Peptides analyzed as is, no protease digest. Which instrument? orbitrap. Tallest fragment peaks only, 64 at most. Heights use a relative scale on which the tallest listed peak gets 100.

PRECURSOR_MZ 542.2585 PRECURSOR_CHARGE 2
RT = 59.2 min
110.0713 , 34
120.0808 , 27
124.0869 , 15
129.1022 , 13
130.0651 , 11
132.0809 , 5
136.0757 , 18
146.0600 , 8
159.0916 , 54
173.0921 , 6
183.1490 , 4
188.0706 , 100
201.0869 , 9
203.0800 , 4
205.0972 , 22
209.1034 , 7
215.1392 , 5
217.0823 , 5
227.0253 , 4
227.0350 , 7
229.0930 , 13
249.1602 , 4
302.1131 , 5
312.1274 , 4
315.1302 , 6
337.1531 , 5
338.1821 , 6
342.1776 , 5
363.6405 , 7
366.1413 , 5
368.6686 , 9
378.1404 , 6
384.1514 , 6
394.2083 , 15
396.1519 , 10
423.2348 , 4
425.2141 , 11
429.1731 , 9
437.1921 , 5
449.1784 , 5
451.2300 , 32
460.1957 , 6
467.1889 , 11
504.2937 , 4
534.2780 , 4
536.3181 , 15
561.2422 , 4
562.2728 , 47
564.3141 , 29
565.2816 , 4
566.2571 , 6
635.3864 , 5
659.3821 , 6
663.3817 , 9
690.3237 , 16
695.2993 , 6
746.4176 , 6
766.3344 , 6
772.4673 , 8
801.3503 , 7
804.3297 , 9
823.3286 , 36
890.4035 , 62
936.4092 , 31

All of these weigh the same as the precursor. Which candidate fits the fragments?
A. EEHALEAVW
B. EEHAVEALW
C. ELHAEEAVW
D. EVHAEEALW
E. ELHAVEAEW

Option: B; peptide: EEHAVEALW. Looking at matched b and y ions, we get 3 for A, 6 for B, 2 for C, 4 for D and 2 for E.

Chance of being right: 99%
Fragment ions: y1 at 205.0972 | b3 at 396.1519 | b4 at 467.1889 | b5 at 566.2571 | b6 at 695.2993 | b7 at 766.3344 | b3-18 at 378.1404 | b4-18 at 449.1784 | immonium H at 110.0713 | immonium W at 159.0916